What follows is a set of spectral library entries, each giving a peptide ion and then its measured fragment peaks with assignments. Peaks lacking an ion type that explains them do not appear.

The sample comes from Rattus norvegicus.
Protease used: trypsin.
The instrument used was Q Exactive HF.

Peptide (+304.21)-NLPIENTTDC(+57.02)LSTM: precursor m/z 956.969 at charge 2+
[150.058, 10] (y1); [161.092, 4] (ST-CO internal); [171.076, 4] (ST-H2O internal); [189.087, 9] (ST internal); [216.098, 9] (NT internal)
[244.093, 4] (EN internal); [246.127, 10] (C(+57.02)L-CO internal); [251.106, 12] (y2); [274.122, 7] (C(+57.02)L internal); [276.065, 9] (DC(+57.02) internal)
[305.215, 9] (cleaved tag); [320.127, 4] (y3-H2O); [340.187, 8] (PIE internal); [343.144, 6] (C(+57.02)LS-H2O internal); [361.154, 5] (C(+57.02)LS internal)
[377.113, 5] (TDC(+57.02) internal); [419.257, 37] (b1); [454.229, 5] (PIEN internal); [504.347, 16] (a2); [532.342, 100] (b2)
[629.394, 24] (b3); [714.484, 16] (a4); [742.479, 97] (b4); [843.526, 6] (a5); [871.521, 87] (b5)
[985.564, 45] (b6); [1068.600, 27] (b7-H2O); [1086.612, 48] (b7); [1169.647, 27] (b8-H2O); [1187.660, 9] (b8)
[1285.661, 10] (b9-NH3); [1302.687, 27] (b9); [1434.724, 5] (a10); [1462.716, 7] (b10)
Estimated probability: 99%

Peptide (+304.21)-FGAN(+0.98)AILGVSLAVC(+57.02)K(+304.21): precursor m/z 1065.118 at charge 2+
[305.214, 11] (cleaved tag); [424.288, 6] (a1); [451.319, 17] (y1); [452.283, 19] (b1); [509.304, 10] (b2)
[552.346, 6] (a3); [580.341, 18] (b3); [611.350, 37] (y2); [695.368, 62] (b4); [710.419, 23] (y3)
[738.410, 3] (a5); [766.405, 32] (b5); [781.455, 23] (y4); [851.494, 4] (a6); [879.489, 29] (b6)
[894.539, 10] (y5); [964.578, 2] (a7); [981.572, 28] (y6); [992.573, 20] (b7); [1049.595, 18] (b8)
[1080.641, 6] (y7); [1120.667, 4] (a9); [1137.661, 25] (y8); [1148.663, 18] (b9); [1217.685, 4] (b10-H2O)
[1235.696, 10] (b10); [1250.745, 17] (y9); [1330.769, 5] (b11-H2O); [1348.779, 8] (b11); [1363.832, 9] (y10)
[1419.816, 13] (b12); [1434.866, 31] (y11); [1518.889, 8] (b13); [1549.893, 10] (y12); [1677.951, 6] (y14)
[2129.226, 100] (prec)
Estimated probability: 99%

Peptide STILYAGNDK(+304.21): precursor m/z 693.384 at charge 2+
[136.076, 16] (immonium Y); [161.092, 3] (a2); [171.076, 6] (b2-H2O); [189.087, 13] (b2); [199.180, 5] (IL-CO internal)
[207.113, 6] (YA-CO internal); [215.139, 4] (TI internal); [227.175, 8] (IL internal); [235.108, 5] (YA internal); [249.160, 12] (LY-CO internal)
[277.155, 12] (LY internal); [284.160, 85] (b3-H2O); [302.171, 37] (b3); [305.214, 12] (cleaved tag); [348.192, 5] (LYA internal)
[387.260, 4] (a4); [390.239, 3] (ILY internal); [397.244, 5] (b4-H2O); [415.255, 17] (b4); [451.320, 41] (y1)
[560.307, 3] (b5-H2O); [566.347, 23] (y2); [680.390, 21] (y3); [719.400, 3] (y4-H2O); [720.385, 9] (y4-NH3)
[737.411, 100] (y4); [790.438, 3] (y5-H2O); [808.448, 98] (y5); [954.485, 5] (y6-NH3); [971.511, 64] (y6)
[1084.596, 13] (y7)
Estimated probability: 99%

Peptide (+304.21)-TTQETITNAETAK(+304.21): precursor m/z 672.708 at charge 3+
[158.092, 5] (NA-CO internal); [186.087, 6] (NA internal); [187.144, 5] (TI-CO internal); [197.128, 3] (TI-H2O internal); [201.087, 3] (AE internal)
[215.139, 5] (TI internal); [216.098, 12] (TN internal); [287.135, 10] (TNA internal); [305.214, 12] (cleaved tag); [406.262, 11] (b1)
[451.320, 64] (y1); [489.299, 5] (b2-H2O); [507.309, 17] (b2); [522.357, 53] (y2); [617.357, 9] (b3-H2O)
[623.404, 66] (y3); [635.368, 41] (b3); [734.437, 12] (y4-H2O); [736.415, 6] (a4); [752.447, 40] (y4)
[764.410, 73] (b4); [805.475, 5] (y5-H2O); [823.484, 20] (y5); [837.462, 7] (a5); [847.447, 75] (b5-H2O)
[865.458, 100] (b5); [937.527, 10] (y6); [950.548, 7] (a6); [960.531, 23] (b6-H2O); [978.542, 31] (b6)
[1021.549, 4] (y7-NH3); [1038.576, 10] (y7); [1061.579, 18] (b7-H2O); [1079.590, 28] (b7); [1176.607, 4] (b8-NH3)
[1193.632, 4] (b8); [1247.649, 3] (b9-NH3); [1264.670, 35] (b9)
Estimated probability: 99%

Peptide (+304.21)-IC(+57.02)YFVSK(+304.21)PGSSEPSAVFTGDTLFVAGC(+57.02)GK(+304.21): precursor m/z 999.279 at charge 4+
[120.081, 16] (immonium F); [274.103, 4] (TGD internal); [305.214, 5] (cleaved tag); [418.298, 9] (b1); [451.320, 12] (y1)
[508.341, 18] (y2); [668.373, 15] (y3); [725.394, 49] (y4); [741.394, 4] (b3); [796.431, 38] (y5)
[888.462, 6] (b4); [895.499, 15] (y6); [987.530, 8] (b5); [1042.566, 13] (y7); [1478.870, 5] (a7)
[1488.853, 9] (b7-H2O); [1506.864, 100] (b7); [1747.972, 7] (b10); [1835.004, 8] (b11); [1946.031, 4] (b12-H2O)
[1964.045, 64] (b12)
Estimated probability: 99%